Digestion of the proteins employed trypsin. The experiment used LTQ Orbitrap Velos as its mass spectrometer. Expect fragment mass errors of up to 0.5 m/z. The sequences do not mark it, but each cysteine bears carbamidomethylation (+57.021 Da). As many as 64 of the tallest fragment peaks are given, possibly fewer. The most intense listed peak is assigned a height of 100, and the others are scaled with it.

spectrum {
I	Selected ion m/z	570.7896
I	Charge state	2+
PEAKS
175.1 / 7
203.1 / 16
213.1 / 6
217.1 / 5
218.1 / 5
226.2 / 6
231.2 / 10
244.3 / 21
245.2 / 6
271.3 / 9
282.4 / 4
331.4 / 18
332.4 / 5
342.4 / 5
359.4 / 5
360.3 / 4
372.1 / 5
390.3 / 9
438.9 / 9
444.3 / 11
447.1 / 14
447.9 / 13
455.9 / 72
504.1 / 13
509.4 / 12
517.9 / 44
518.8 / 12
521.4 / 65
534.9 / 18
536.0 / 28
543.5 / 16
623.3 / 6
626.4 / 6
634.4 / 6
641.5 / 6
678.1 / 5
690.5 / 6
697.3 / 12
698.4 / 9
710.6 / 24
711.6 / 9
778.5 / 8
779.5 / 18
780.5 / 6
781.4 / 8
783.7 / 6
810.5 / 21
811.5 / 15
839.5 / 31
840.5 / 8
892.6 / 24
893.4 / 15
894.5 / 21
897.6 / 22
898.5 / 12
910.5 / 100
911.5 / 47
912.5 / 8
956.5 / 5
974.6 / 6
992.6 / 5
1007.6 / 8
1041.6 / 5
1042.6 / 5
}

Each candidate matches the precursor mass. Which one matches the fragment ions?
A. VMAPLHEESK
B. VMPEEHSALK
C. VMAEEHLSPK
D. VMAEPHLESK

VMAEEHLSPK, option C.

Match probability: 99%
Marked peaks: {"y2+": 244.3, "y3+": 331.4, "y4+": 444.3, "y6+": 710.6, "y7+": 839.5, "y8+": 910.5, "y8++": 455.9, "y9+": 1041.6, "y9++": 521.4, "b2+": 231.2, "b6+": 697.3, "b7+": 810.5, "b8+": 897.6, "y2-H2O+": 226.2, "y8-H2O+": 892.6, "b2-H2O+": 213.1, "a2+": 203.1, "y6+ isotope": 711.6, "y7+ isotope": 840.5, "y8-H2O+ isotope": 893.4, "b8+ isotope": 898.5, "y8+ isotope": 911.5}